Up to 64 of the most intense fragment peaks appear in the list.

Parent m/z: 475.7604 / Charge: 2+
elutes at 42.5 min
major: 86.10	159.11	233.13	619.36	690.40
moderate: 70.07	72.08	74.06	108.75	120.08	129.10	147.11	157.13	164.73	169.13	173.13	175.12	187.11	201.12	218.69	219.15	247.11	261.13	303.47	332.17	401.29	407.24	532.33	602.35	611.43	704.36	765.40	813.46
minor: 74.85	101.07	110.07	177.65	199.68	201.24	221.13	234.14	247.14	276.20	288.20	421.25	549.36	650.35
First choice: M(+15.99)LASPFIR
Assignment confidence: confident, 99%
Mods: oxidation on M1
Calculated monoisotopic mass: 949.5055 Da
Mass error: +0.8 ppm
Share of listed intensity explained: 45%
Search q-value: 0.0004
Precursor neutral mass: 949.506 Da
Order not shown by the fragments: M1-L2, P5-F6
Labelled peaks: 175.12 (y1 +R) | 288.20 (y2 +I) | 532.33 (y4 +PF) | 619.36 (y5 +S) | 690.40 (y6 +A) | 261.13 (b2 +M(+15.99)L) | 332.17 (b3 +A) | 233.13 (a2) | 70.07 (Imm-P) | 86.10 (Imm-L/I) | 120.08 (Imm-F)

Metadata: Sample species: Drosophila melanogaster. The sample: material: cultured cells; medium: Schneider's Drosophila medium; time: 48 h. Enzyme: trypsin. The peptide ions were fragmented by HCD; the mass spectrometer was Q Exactive HF.